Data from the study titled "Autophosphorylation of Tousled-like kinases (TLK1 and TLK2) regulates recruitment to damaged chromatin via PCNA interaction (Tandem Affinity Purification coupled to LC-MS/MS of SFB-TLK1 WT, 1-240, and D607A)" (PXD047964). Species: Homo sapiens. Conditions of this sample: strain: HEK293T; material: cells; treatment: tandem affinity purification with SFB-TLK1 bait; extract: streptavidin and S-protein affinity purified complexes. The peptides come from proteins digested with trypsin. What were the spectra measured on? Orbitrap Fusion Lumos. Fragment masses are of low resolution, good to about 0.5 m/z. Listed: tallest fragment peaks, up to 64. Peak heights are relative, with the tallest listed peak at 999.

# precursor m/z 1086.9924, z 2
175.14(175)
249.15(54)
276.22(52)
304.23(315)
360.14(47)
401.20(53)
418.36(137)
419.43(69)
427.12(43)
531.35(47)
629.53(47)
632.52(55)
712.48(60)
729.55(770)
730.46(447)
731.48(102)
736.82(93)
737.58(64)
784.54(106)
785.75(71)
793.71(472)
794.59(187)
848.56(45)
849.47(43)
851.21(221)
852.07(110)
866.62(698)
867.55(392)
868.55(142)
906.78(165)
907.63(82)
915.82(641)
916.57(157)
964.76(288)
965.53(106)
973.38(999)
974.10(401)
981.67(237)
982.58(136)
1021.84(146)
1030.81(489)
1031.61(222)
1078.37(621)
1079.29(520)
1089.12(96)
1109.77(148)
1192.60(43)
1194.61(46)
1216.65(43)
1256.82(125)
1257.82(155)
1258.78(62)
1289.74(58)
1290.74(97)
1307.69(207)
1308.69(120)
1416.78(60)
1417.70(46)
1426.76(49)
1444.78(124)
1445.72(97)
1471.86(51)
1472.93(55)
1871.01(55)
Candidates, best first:
#1 INN[+0.9840]EDNSQ[+0.9840]FKDHPTLNER: very weak
#2 INNEDN[+0.9840]SQ[+0.9840]FKDHPTLNER: very weak
#3 INN[+0.9840]EDN[+0.9840]SQFKDHPTLNER: very weak
#4 IN[+0.9840]NEDNSQ[+0.9840]FKDHPTLNER: very weak
Neutral mass: 2171.970 Da
Peaks accounted for (first sequence):
y1 +R: 175.14
y2 +E: 304.23
y3 +N: 418.36
y4 +L: 531.35
y5 +T: 632.52
y6 +P: 729.55
y7 +H: 866.62
y8 +D: 981.67
y9 +K: 1109.77
y10 +F: 1256.82
y12 +SQ[+0.9840]: 1472.93
y12^2: 736.82
y15^2 +EDN: 915.82
y16^2 +N[+0.9840]: 973.38
y17^2 +N: 1030.81
b10: 1192.60
b11 +D: 1307.69
b12 +H: 1444.78
y3-NH3: 401.20
y6-NH3: 712.48
y7-H2O: 848.56
y17-H2O^2: 1021.84
b11-H2O: 1289.74
b11-NH3: 1290.74
b12-H2O: 1426.76
a12: 1416.78
y16-H2O^2 or y8-NH3: 964.76
p-H2O^2: 1078.37
y6 M+1: 730.46
y7 M+1: 867.55
y8 M+1: 982.58
b11 M+1: 1308.69
b12 M+1: 1445.72